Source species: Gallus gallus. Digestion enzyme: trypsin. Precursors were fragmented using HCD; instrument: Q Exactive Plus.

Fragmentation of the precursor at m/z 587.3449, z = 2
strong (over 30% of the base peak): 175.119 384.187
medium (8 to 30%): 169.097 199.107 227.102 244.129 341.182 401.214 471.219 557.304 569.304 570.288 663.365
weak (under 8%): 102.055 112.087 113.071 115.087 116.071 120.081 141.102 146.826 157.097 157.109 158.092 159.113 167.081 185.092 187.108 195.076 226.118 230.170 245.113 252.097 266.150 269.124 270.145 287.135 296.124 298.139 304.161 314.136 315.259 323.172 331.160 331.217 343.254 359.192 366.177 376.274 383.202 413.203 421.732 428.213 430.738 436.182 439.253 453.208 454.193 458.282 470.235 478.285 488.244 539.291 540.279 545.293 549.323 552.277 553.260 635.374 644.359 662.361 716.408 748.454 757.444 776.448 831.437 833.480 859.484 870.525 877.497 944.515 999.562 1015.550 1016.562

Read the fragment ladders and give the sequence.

The precursor has m/z 587.3449 and charge 2+, which gives a neutral mass of 1172.675 Da.

From a start of water plus a proton (19.018), the y ions read from the C-terminal end:
y1 175.119: +156.101 = R
y2 304.161: +129.042 = E
y? 716.408: +412.247 = an unread stretch
y? 831.437: +115.029 = D
Between the last y ion and the whole peptide (MH+): 342.25 = L/I with the terminal +229.16

b series, read from the N-terminus, starting from a proton (1.007):
b1 343.254: +342.247 = L/I with the terminal +229.16
b2 458.282: +115.028 = D
b3 644.359: +186.077 = W
b4 757.444: +113.085 = L/I
b5 870.525: +113.081 = L/I
b6 999.562: +129.037 = E
MH+ less water exceeds the last b ion by 156.11, corresponding to R

Result: [TMT6plex]-LDWLIER, 1172.676 Da (calculated). Caveat: nothing in these steps tells L from I.

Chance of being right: 99%
Peaks accounted for: 175.119 -> y1+ | 304.161 -> y2+ | 716.408 -> y5+ | 831.437 -> y6+ | 343.254 -> b1+ | 458.282 -> b2+ | 644.359 -> b3+ | 757.444 -> b4+ | 870.525 -> b5+ | 999.562 -> b6+ | 157.109 -> y1-H2O+ | 158.092 -> y1-NH3+ | 287.135 -> y2-NH3+ | 315.259 -> a1+ | 102.055 -> immonium E | 112.087 -> immonium R-NH3 | 230.170 -> intact tag